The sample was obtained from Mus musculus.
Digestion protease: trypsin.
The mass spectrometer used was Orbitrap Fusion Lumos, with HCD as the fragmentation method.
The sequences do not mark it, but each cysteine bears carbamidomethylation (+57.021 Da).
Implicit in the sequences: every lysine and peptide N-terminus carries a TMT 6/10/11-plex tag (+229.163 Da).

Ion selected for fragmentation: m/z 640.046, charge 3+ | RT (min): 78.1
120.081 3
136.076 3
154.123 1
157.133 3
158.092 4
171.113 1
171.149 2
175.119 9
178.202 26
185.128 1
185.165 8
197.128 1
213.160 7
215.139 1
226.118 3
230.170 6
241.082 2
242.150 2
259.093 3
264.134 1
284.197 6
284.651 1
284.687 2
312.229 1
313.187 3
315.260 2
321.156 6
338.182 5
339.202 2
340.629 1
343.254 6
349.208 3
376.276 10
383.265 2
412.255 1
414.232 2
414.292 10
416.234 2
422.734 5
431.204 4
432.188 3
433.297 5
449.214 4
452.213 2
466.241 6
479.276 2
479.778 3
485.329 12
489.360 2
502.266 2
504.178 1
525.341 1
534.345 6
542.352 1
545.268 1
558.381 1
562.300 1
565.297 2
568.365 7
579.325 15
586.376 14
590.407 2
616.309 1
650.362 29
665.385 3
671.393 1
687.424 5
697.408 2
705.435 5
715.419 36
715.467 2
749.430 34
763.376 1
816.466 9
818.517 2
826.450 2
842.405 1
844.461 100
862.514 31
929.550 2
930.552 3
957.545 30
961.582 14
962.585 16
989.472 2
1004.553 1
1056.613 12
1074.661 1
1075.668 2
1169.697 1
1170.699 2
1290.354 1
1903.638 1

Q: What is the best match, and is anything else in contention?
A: LAATEEIVIVAIQYR - 99%

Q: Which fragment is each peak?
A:
136.076: immonium Y
157.133: int. AI-CO
158.092: y1-NH3
171.113: int. VA
175.119: y1
185.128: int. AI
185.165: int. IV-CO
213.160: int. IV
230.170: intact tag
241.082: int. EE-H2O
242.150: int. IQ
259.093: int. EE
284.197: int. IVA
312.229: int. VIV
313.187: int. AIQ
315.260: a1
321.156: y2-NH3
338.182: y2
343.254: b1
383.265: int. VIVA
412.255: int. VAIQ
414.292: b2
449.214: y3-NH3
466.241: y3
485.329: b3
558.381: a4
562.300: y4-NH3
568.365: b4-H2O
579.325: y4
586.376: b4
650.362: y5
687.424: a5
697.408: b5-H2O
715.419: b5
749.430: y6
816.466: a6
826.450: b6-H2O
844.461: b6
862.514: y7
929.550: a7
957.545: b7
961.582: y8
962.585: y8 13C
1056.613: b8
1074.661: y9
1169.697: b9
1170.699: b9 13C

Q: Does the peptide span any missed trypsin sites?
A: No site was missed.

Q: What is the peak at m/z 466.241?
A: Identity of m/z 466.241: y3 - the last 3 residues (QYR), charge 1+.

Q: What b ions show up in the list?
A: b1, b2, b3, b4, b5, b6, b7, b8 and b9.